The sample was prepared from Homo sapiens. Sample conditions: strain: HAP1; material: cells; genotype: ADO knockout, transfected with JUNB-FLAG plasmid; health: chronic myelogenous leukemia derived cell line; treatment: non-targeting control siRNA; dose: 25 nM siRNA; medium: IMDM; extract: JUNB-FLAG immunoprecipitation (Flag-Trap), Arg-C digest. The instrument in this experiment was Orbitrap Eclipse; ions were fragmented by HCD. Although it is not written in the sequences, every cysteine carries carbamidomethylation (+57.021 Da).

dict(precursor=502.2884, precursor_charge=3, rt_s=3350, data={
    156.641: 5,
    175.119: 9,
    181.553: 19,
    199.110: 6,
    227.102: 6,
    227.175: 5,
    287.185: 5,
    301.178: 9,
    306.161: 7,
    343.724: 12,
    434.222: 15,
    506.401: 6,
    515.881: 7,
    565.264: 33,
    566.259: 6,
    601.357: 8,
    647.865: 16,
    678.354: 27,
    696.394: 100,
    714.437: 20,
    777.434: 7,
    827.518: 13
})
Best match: IPLRYAILMQMR
Probability correct: 0.99
Other candidates: nothing close
Mods: none | Precursor error: +1.0 ppm | Bonds covered: 8 of 11 | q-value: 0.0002 | From protein: U8 snoRNA-decapping enzyme (NUDT16, Q96DE0) | Location: 39-50 | Taxon: Homo sapiens | Order not fixed by the main ion series: L3-A6
Fragment ions: 175.119 = y1 | 306.161 = y2 | 434.222 = y3 | 565.264 = y4 | 647.865 = y10 2+ | 678.354 = y5 | 696.394 = y11 2+ | 714.437 = b6 | 827.518 = b7